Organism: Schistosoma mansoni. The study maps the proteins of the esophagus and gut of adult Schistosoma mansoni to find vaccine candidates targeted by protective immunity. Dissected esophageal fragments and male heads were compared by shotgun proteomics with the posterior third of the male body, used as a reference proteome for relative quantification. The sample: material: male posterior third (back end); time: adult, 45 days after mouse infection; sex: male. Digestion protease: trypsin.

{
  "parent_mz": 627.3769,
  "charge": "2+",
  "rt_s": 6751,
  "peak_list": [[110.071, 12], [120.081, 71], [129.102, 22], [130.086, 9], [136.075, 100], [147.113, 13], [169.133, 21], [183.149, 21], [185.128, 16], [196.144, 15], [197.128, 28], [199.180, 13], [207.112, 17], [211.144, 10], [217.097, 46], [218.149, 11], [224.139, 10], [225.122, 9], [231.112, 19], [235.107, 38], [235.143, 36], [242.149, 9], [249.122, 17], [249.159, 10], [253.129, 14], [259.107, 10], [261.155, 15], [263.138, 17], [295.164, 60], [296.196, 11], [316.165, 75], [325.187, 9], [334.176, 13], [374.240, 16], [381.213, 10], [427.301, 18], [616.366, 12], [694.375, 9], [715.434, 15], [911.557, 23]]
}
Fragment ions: y1 at 147.113, y3 at 261.155, y4 at 374.240, y6 at 616.366, y7 at 715.434, y9 at 911.557, b2 at 242.149, y1-H2O at 129.102, y1-NH3 at 130.086, b2-H2O at 224.139, b2-NH3 at 225.122, b3-H2O at 325.187
ID: QLTPVVLELGGK
Confidence: 99%
Mods: none
Molecular formula: C57H100N14O17
Precursor error: +0.1 ppm
Matched intensity: 18%
Backbone bonds with an ion: 7 of 11
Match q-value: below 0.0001
Order not fixed by the main ion series: Q1-L2, P4-V5, L7-E8